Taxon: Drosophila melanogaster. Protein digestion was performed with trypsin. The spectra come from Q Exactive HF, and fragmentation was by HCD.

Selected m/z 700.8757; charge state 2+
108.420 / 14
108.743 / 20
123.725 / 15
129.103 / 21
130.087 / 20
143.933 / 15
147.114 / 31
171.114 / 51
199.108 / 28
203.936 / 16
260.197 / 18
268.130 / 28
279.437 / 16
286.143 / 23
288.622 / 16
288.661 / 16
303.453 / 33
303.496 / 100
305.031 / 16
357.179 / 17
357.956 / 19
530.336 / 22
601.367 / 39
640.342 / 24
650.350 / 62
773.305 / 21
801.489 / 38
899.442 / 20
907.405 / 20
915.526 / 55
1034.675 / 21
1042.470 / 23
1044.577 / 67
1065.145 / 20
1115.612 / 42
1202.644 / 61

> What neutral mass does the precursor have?
1399.737 Da. Working: subtract the proton mass 1.00728 from the m/z, then multiply by 2.

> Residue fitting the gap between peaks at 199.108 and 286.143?
A gap of 87.035 fits serine (S), residue mass 87.032.

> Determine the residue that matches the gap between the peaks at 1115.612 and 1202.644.
It works out to 87.032, which fits serine (S) (residue mass 87.032).

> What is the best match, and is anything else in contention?
TPSAENVTAGNVLK
Confidence in the match: almost certain

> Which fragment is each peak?
129.103 (y1-H2O), 130.087 (y1-NH3), 147.114 (y1), 171.114 (a2), 199.108 (b2), 260.197 (y2), 268.130 (b3-H2O), 286.143 (b3), 357.179 (b4), 530.336 (y5), 601.367 (y6), 650.350 (y13^2), 801.489 (y8), 915.526 (y9), 1042.470 (b11), 1044.577 (y10), 1115.612 (y11), 1202.644 (y12)

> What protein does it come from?
GH04763p (CG11183, Q52KA4), residues 192 to 205; it is shared, with other genes numbering 1.